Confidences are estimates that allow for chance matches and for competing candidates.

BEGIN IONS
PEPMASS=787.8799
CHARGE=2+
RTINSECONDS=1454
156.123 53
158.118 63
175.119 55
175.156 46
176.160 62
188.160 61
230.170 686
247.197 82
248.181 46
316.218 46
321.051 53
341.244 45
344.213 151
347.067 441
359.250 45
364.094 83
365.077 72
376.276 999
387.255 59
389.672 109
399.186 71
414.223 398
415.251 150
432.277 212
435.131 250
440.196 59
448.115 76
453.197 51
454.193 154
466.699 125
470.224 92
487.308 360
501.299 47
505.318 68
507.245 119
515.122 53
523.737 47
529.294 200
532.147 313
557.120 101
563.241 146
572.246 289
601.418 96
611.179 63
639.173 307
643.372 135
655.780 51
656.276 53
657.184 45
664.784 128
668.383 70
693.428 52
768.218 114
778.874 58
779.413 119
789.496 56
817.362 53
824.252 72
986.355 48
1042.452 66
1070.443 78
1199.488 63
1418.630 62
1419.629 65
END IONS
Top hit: (+229.16)-NANPNEYEK(+229.16) with a calcium ion in place of two protons (+37.947 Da); the site is not settled
How sure: strong
Source protein: Myosin-binding protein C, slow-type (Mybpc1, A0A571BEN1) | Protein's organism: Mus musculus
Fragment ions: 376.276 y1 | 230.170 intact tag | 487.308 y2-H2O | 572.246 y7-NH3²⁺ | 529.294 b3 | 344.213 b1 | 415.251 b2 | 466.699 y5-NH3²⁺ | 1070.443 b7 | 668.383 y3 | 505.318 y2 | 1042.452 a7 | 1199.488 b8 | 387.255 a2 | 778.874 precursor-H2O²⁺ | 817.362 y4-H2O | 501.299 a3 | 523.737 y6²⁺ | 316.218 a1 | 359.250 y1-NH3

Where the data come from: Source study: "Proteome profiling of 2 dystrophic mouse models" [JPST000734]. This sample is of Mus musculus origin. Recorded for this sample: strain: C57BL/6 background; material: tibialis anterior muscle; health: mixed: healthy and Duchenne muscular dystrophy models; time: 16 weeks of age; multiplexed genotypes: wild type, mdx, mdx52 (3 mice each); fraction: IEF fraction 60. The proteins were cleaved with trypsin. Tandem mass spectra were obtained on Q Exactive by means of HCD fragmentation.